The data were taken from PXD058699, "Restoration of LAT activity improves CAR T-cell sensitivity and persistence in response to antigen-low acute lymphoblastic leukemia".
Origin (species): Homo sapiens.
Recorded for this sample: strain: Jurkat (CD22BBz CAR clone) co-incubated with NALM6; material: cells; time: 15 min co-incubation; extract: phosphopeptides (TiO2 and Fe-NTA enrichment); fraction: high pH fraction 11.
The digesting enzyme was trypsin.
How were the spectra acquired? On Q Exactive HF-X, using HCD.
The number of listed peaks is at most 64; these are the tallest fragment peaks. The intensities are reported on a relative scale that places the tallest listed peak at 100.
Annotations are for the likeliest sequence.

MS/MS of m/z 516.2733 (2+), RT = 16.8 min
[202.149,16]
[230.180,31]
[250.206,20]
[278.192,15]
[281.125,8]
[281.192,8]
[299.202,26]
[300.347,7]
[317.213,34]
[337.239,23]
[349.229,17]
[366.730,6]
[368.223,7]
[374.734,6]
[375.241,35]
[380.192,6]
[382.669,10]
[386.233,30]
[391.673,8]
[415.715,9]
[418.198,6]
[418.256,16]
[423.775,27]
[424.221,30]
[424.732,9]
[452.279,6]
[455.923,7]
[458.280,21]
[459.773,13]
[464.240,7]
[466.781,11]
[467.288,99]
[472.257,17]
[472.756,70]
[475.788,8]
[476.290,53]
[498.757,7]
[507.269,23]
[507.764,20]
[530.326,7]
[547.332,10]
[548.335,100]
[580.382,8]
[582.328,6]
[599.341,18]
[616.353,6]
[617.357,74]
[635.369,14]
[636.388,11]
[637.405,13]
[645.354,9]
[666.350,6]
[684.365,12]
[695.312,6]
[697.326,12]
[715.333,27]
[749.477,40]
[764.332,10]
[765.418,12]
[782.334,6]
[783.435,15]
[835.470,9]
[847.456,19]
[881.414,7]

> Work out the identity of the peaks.
230.180 = internal PK(+4) | 250.206 = y2 | 299.202 = b3-H2O | 317.213 = b3 | 337.239 = y3 | 375.241 = y7-H3PO4++ | 382.669 = b7-H2O++ | 386.233 = b4-H3PO4 | 391.673 = b7++ | 415.715 = y7-NH3++ | 423.775 = y8-H3PO4++ | 464.240 = y8-NH3++ | 467.288 = precursor-H3PO4++ | 472.756 = y8++ | 507.269 = precursor-H2O++ | 507.764 = precursor-NH3++ | 530.326 = y5-H2O | 548.335 = y5 | 617.357 = y6-H3PO4 | 684.365 = b7-H3PO4 | 695.312 = b6 | 697.326 = y6-H2O | 715.333 = y6 | 749.477 = y7-H3PO4 | 764.332 = b7-H2O | 782.334 = b7 | 783.435 = b8-H3PO4 | 847.456 = y7 | 881.414 = b8

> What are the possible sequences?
{"SPK(+4)S(ph)PNSVK(+4)": "99%"}

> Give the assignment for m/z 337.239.
The ion y3 accounts for m/z 337.239: the last 3 residues (SVK), charge 1+.